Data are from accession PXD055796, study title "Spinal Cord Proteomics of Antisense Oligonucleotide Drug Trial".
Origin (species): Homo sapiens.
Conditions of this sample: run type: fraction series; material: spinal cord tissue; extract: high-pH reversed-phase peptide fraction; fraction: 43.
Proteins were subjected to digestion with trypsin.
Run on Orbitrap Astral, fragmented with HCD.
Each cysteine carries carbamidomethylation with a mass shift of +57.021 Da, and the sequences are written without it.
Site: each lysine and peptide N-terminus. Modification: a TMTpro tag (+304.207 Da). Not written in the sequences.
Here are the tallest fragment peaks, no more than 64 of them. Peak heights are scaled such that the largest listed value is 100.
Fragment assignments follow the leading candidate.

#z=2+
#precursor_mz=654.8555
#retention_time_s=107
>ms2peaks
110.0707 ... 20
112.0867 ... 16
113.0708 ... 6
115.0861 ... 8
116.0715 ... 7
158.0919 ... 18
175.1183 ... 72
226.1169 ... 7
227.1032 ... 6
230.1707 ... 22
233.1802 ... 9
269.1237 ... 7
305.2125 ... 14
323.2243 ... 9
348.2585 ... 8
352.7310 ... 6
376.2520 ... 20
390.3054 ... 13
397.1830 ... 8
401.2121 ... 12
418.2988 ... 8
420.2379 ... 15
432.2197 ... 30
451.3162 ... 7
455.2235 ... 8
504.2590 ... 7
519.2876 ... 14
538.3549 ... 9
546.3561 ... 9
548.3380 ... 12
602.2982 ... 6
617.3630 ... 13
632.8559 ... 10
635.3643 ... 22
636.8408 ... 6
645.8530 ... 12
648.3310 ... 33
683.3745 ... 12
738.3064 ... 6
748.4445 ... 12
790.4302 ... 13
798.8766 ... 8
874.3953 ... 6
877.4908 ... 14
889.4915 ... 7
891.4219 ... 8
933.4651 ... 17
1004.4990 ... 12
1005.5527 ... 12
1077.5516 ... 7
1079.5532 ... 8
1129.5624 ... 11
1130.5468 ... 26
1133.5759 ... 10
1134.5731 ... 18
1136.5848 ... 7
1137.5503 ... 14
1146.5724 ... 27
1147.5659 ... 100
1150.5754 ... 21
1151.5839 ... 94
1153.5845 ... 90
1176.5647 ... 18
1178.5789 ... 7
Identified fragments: 175.1183 [y1], 432.2197 [y3], 933.4651 [y8], 376.2520 [b1], 548.3380 [b3], 635.3643 [b4], 748.4445 [b5], 877.4908 [b6], 1005.5527 [b7], 158.0919 [y1-NH3], 617.3630 [b4-H2O], 348.2585 [a1], 645.8530 [prec-H2O++], 112.0867 [imm(R-NH3)], 305.2125 [intact tag]
Rank 1: ATASLEQER
Match confidence: confident
Theoretical neutral mass: 1307.7006 Da
Share of listed intensity explained: 27%
From protein: Wolframin (WFS1, O76024)
Location: 29-37
Taxon: Homo sapiens
Cleavage: one end was not made by the enzyme